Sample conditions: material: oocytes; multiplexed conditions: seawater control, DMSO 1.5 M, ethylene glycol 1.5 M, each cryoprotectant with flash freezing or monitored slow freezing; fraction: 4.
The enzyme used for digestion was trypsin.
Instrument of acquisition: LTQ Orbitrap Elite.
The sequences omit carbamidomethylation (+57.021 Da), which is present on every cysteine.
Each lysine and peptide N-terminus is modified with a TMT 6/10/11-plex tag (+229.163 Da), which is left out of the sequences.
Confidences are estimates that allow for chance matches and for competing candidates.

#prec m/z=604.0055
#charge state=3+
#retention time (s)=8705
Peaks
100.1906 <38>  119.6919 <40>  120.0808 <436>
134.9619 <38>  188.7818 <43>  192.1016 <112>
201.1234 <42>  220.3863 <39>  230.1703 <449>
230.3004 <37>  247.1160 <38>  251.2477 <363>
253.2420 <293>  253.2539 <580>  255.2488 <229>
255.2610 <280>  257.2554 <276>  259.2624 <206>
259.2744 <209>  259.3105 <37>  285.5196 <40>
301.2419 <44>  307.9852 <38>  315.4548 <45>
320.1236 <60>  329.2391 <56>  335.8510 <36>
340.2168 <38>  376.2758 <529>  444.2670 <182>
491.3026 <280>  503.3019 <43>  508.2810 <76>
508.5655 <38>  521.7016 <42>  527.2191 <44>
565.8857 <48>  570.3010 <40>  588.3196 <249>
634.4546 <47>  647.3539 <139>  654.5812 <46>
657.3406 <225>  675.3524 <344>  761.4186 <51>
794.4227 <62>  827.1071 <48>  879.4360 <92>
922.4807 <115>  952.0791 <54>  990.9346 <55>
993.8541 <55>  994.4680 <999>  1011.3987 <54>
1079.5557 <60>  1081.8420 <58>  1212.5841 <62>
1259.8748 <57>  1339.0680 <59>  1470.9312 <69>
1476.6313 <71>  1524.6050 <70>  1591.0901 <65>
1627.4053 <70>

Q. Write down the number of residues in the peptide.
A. The peptide has 13 residues.

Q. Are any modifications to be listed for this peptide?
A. Nope.

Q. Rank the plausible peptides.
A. VDSGSFGDLVIDK (prob. 0.99)

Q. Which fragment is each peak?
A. 994.4680 [b8], 376.2758 [y1], 230.1703 [whole tag], 120.0808 [Imm-F], 675.3524 [b5], 491.3026 [y2], 588.3196 [b4], 657.3406 [b5-H2O], 444.2670 [b2], 647.3539 [a5], 879.4360 [b7], 320.1236 [internal FGD], 329.2391 [b1], 301.2419 [a1], 503.3019 [a3]